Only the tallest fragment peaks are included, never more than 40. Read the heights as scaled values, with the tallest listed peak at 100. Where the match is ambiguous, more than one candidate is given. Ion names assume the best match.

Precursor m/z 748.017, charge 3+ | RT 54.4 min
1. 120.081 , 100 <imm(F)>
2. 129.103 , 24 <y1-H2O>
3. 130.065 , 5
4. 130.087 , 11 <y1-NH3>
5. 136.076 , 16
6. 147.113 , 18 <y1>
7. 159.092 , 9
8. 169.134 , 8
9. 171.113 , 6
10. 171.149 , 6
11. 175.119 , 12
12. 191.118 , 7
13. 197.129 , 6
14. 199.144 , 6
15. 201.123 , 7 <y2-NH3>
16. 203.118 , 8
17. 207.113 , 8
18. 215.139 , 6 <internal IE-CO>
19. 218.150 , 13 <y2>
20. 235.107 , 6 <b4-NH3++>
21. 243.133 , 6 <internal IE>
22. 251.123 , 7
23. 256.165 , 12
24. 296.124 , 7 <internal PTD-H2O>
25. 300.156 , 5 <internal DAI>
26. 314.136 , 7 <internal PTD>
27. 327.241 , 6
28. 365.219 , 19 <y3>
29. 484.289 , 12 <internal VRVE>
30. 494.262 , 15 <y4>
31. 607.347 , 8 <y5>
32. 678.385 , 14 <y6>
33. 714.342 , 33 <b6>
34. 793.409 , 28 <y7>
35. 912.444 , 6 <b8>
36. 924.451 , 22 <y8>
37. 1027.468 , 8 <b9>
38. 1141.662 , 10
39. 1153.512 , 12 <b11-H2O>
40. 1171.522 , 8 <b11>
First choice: DDVRVEPTDGSFMDAIEFAK (99%)
Share of listed intensity explained: 75%
From protein: Hydroxyacid-oxoacid transhydrogenase, mitochondrial (Adhfe1, Q8R0N6)
Specificity: one end was not made by the enzyme
Order not shown by the fragments: D1-E6, P7-T8, G10-S11

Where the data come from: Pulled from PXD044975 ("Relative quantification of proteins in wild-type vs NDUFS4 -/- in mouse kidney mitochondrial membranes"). The sample was sourced from Mus musculus. The sample: material: kidney mitochondrial membranes; genotype: wild type; health: healthy; time: age 4-5 weeks. Digested with trypsin. Acquired on Q Exactive HF with HCD.